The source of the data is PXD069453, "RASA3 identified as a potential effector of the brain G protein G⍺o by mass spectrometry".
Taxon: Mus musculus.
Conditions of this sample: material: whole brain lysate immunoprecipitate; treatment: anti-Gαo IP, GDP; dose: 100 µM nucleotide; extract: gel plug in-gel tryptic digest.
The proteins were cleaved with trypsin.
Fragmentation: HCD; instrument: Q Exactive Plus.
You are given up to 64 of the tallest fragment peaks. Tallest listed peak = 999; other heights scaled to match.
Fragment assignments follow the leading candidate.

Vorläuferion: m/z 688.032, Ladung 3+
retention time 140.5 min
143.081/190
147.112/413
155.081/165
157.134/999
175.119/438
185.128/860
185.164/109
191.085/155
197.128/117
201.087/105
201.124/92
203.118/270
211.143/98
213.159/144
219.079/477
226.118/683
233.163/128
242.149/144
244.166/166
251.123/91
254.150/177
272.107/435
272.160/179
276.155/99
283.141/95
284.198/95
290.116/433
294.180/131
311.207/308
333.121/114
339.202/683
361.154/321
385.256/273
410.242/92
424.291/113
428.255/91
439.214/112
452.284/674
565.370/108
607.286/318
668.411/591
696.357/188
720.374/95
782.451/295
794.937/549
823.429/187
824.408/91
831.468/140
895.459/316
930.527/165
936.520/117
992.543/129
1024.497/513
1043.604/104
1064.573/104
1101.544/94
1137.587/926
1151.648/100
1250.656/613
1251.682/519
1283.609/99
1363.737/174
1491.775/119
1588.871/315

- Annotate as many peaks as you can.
  a(2): 157.134
y(9): 1137.587
b(2): 185.128
int PGAL: 339.202
int APG: 226.118
int PGALL: 452.284
y(10): 1250.656
y(14)²⁺: 794.937
y(8): 1024.497
int ASM-H2O: 272.107
int ASM: 290.116
y(1): 147.112
int ASMA: 361.154
y(7): 895.459
y(14): 1588.871
y(5): 696.357
b(3): 272.160
b(3)-H2O: 254.150
y(11): 1363.737
a(3): 244.166
int GAL: 242.149
y(3): 439.214
int PGALLL: 565.370
y(2): 276.155
y(6): 824.408

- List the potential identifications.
  IASMAPGALLLEAQKEYEK
Probability correct: 99%

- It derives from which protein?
  Vacuolar protein sorting-associated protein 16 homolog (Vps16, Q920Q4), residues 340 to 358.

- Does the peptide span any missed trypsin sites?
  1 skipped, after K15.

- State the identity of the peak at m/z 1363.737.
  The identity of the m/z 1363.737 peak is y(11): the last 11 residues (LLLEAQKEYEK), charge 1+.

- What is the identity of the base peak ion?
  That peak, m/z 157.134, is a(2): the first 2 residues (IA), charge 1+, minus CO.